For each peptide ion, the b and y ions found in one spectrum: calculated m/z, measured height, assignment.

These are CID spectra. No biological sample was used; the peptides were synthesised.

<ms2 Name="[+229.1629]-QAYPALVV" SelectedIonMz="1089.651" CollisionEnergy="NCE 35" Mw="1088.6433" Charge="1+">
<productMz>330.239 358.229 401.276 429.266 498.329 592.329 661.392 689.382 732.429 760.419 873.503 972.572</productMz>
<height>3 12 4 22 2 83 3 3 3 26 69 100</height>
<assignment>"y3" "b1" "y4" "b2" "y5" "b3" "y6" "b4" "y7" "b5" "b6" "b7"</assignment>
</ms2>

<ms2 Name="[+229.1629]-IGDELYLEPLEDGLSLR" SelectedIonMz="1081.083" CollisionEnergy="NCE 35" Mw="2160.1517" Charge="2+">
<productMz>343.254 375.235 400.276 488.319 515.303 545.341 644.345 660.367 757.429 789.410 881.449 902.494 920.493 999.547 1033.577 1128.589 1162.619 1241.674 1259.672 1372.756 1404.737 1501.799 1517.821 1616.826 1646.864 1673.847 1761.891 1786.931 1818.912 1987.047</productMz>
<height>4 1 2 1 40 100 17 19 16 3 1 1 25 65 33 15 87 16 2 6 14 18 11 89 32 1 2 2 10 2</height>
<assignment>"b1" "y3" "b2" "y4" "b3" "y5" "b4" "y6" "b5" "y7" "y15(2+)" "y8" "b6" "y9" "b7" "y10" "b8" "y11" "b9" "b10" "y12" "b11" "y13" "b12" "y14" "b13" "y15" "b14" "y16" "b16"</assignment>
</ms2>

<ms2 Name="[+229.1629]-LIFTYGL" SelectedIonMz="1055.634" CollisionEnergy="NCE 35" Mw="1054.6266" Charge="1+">
<productMz>343.254 453.234 456.338 603.407 704.454 713.387 867.518 924.539</productMz>
<height>19 4 30 39 53 10 56 100</height>
<assignment>"b1" "y4" "b2" "b3" "b4" "y6" "b5" "b6"</assignment>
</ms2>

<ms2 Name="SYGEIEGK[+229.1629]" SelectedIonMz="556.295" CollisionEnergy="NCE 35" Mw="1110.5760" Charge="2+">
<productMz>251.103 308.124 338.216 376.276 431.248 433.297 437.167 512.779 550.251 562.340 675.424 679.293 736.315 804.466 861.488</productMz>
<height>10 5 7 23 14 100 35 20 24 65 52 34 5 4 23</height>
<assignment>"b2" "b3" "y4(2+)" "y1" "y6(2+)" "y2" "b4" "y7(2+)" "b5" "y3" "y4" "b6" "b7" "y5" "y6"</assignment>
</ms2>

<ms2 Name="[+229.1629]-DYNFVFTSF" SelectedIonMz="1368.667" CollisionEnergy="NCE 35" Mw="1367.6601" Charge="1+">
<productMz>508.260 622.303 769.372 868.440 1015.509 1116.556 1203.588</productMz>
<height>5 31 71 100 82 53 28</height>
<assignment>"b2" "b3" "b4" "b5" "b6" "b7" "b8"</assignment>
</ms2>

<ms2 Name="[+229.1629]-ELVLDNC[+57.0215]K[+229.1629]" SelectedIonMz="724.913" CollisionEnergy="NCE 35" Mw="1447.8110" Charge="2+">
<productMz>359.213 376.276 472.297 536.306 571.365 650.349 684.449 765.376 799.476 878.460 913.519 977.529 1073.550 1090.613</productMz>
<height>28 8 36 10 46 100 21 28 88 51 6 25 5 25</height>
<assignment>"b1" "y1" "b2" "y2" "b3" "y3" "b4" "y4" "b5" "y5" "b6" "y6" "b7" "y7"</assignment>
</ms2>

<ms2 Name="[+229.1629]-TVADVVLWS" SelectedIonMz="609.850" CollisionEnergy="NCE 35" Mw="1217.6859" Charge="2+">
<productMz>292.129 405.213 501.323 504.282 715.419 789.414 814.487 927.571</productMz>
<height>21 7 7 4 5 3 26 100</height>
<assignment>"y2" "y3" "b3" "y4" "b5" "y7" "b6" "b7"</assignment>
</ms2>

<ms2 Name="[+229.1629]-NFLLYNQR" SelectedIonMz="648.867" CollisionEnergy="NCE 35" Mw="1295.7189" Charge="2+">
<productMz>303.178 344.213 417.220 477.264 491.282 580.284 604.366 693.368 717.450 806.452 880.513 953.520 994.556 1122.615</productMz>
<height>11 35 15 4 50 39 87 32 100 43 55 57 25 23</height>
<assignment>"y2" "b1" "y3" "y7(2+)" "b2" "y4" "b3" "y5" "b4" "y6" "b5" "y7" "b6" "b7"</assignment>
</ms2>

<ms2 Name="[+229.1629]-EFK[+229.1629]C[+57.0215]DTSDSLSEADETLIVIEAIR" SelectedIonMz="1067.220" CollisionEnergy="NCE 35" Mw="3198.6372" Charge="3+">
<productMz>359.240 432.273 488.283 506.281 512.289 569.802 601.367 620.326 663.842 700.435 721.355 764.871 779.920 813.519 821.413 836.462 863.539 864.929 879.978 926.603 929.451 937.491 964.969 981.007 1022.483 1023.570 1027.651 1031.531 1087.004 1089.045 1137.528 1138.597 1156.694 1194.070 1239.644 1250.612 1271.721 1300.146 1326.676 1342.758 1347.689 1356.688 1421.209 1441.703 1456.728 1471.800 1513.270 1528.735 1558.832 1641.819 1671.916 1728.851 1758.948 1873.975 1961.007</productMz>
<height>6 1 5 2 2 43 11 5 2 24 100 13 3 36 26 1 4 11 3 15 39 2 20 6 62 15 27 24 22 3 22 18 28 20 2 29 23 12 3 26 2 9 19 6 7 11 8 2 25 3 4 1 25 1 2</height>
<assignment>"y3" "b3(2+)" "y4" "b2" "b4(2+)" "b5(2+)" "y5" "b6(2+)" "b7(2+)" "y6" "b8(2+)" "b9(2+)" "y14(2+)" "y7" "b10(2+)" "y15(2+)" "b3" "b11(2+)" "y16(2+)" "y8" "b12(2+)" "y17(2+)" "b13(2+)" "y18(2+)" "b14(2+)" "b4" "y9" "y19(2+)" "b15(2+)" "y20(2+)" "b16(2+)" "b5" "y10" "b17(2+)" "b6" "b18(2+)" "y11" "b19(2+)" "b7" "y12" "y22(2+)" "b20(2+)" "b21(2+)" "b8" "b22(2+)" "y13" "b23(2+)" "b9" "y14" "b10" "y15" "b11" "y16" "y17" "y18"</assignment>
</ms2>

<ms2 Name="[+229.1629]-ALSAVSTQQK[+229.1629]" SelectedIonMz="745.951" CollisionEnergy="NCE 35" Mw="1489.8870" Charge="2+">
<productMz>301.207 376.276 414.291 460.274 501.323 504.334 539.309 572.361 632.393 671.429 733.441 758.461 820.473 859.509 919.541 987.567 990.578 1077.610 1115.626 1190.694</productMz>
<height>29 50 34 2 35 26 6 60 27 77 26 18 100 8 36 15 34 58 31 39</height>
<assignment>"b1" "y1" "b2" "y6(2+)" "b3" "y2" "y8(2+)" "b4" "y3" "b5" "y4" "b6" "y5" "b7" "y6" "b8" "y7" "y8" "b9" "y9"</assignment>
</ms2>

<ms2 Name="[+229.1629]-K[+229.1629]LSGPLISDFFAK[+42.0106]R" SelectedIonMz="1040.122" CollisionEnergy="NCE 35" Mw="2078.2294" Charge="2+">
<productMz>416.262 513.274 563.330 584.397 587.428 627.913 685.426 700.512 710.398 746.912 758.961 787.544 825.425 832.495 844.566 868.013 912.457 941.618 953.066 1025.542 1054.703 1138.625 1167.786 1235.678 1254.819 1292.700 1369.846 1379.732 1492.816 1516.914 1663.982 1735.019 1905.125</productMz>
<height>2 2 3 4 34 2 18 16 100 1 8 11 5 9 11 4 13 2 8 7 11 2 18 13 4 18 79 26 24 4 4 4 9</height>
<assignment>"y3" "y8(2+)" "y4" "b7(2+)" "b1" "b8(2+)" "b9(2+)" "b2" "y5" "y13(2+)" "b10(2+)" "b3" "y6" "b11(2+)" "b4" "b12(2+)" "y7" "b5" "b13(2+)" "y8" "b6" "y9" "b7" "y10" "b8" "y11" "b9" "y12" "y13" "b10" "b11" "b12" "b13"</assignment>
</ms2>

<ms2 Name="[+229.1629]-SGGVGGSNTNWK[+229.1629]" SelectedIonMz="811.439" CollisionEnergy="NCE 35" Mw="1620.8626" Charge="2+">
<productMz>317.202 374.224 376.276 431.245 489.764 530.314 546.785 562.355 587.335 596.320 624.830 644.357 653.341 676.398 731.389 777.446 845.431 891.489 946.479 978.521 1035.542 1060.522 1092.564 1191.632 1246.601 1248.653 1305.675</productMz>
<height>15 11 85 42 7 54 4 61 27 8 6 25 4 34 24 31 17 30 20 24 34 69 100 13 54 30 28</height>
<assignment>"b1" "b2" "y1" "b3" "y6(2+)" "b4" "y8(2+)" "y2" "b5" "y9(2+)" "y10(2+)" "b6" "y11(2+)" "y3" "b7" "y4" "b8" "y5" "b9" "y6" "y7" "b10" "y8" "y9" "b11" "y10" "y11"</assignment>
</ms2>

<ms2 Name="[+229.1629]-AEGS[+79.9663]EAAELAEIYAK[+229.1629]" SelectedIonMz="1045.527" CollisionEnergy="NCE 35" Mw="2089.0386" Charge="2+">
<productMz>301.207 376.276 430.250 447.313 487.271 518.816 583.337 610.376 618.855 654.270 718.895 723.460 783.312 802.395 830.905 852.503 854.349 895.427 923.540 925.387 1036.624 1054.429 1165.667 1167.513 1236.704 1238.550 1307.741 1367.593 1436.783 1480.677 1603.782 1643.740 1660.803 1714.777</productMz>
<height>3 100 13 19 15 4 6 19 7 13 16 34 18 28 25 45 33 33 51 36 61 25 16 25 27 21 19 12 22 24 7 3 3 16</height>
<assignment>"b1" "y1" "b2" "y2" "b3" "y7(2+)" "y8(2+)" "y3" "y9(2+)" "b4" "y11(2+)" "y4" "b5" "y12(2+)" "y13(2+)" "y5" "b6" "y14(2+)" "y6" "b7" "y7" "b8" "y8" "b9" "y9" "b10" "y10" "b11" "y11" "b12" "y12" "b13" "y13" "b14"</assignment>
</ms2>

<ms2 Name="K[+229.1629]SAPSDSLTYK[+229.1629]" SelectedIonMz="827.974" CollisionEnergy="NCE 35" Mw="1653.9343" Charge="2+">
<productMz>350.713 376.276 445.297 451.743 478.269 508.285 516.334 539.339 558.809 570.311 605.829 613.387 640.387 649.346 700.419 753.471 815.446 840.503 902.478 955.530 1015.562 1042.562 1116.610 1139.615 1210.652 1279.673 1297.684</productMz>
<height>1 48 12 2 1 1 22 22 4 1 3 1 27 10 11 13 100 89 3 7 11 3 12 41 15 27 13</height>
<assignment>"b5(2+)" "y1" "b2" "b7(2+)" "y6(2+)" "b8(2+)" "b3" "y2" "b9(2+)" "y8(2+)" "y9(2+)" "b4" "y3" "y10(2+)" "b5" "y4" "b6" "y5" "b7" "y6" "b8" "y7" "b9" "y8" "y9" "b10" "y10"</assignment>
</ms2>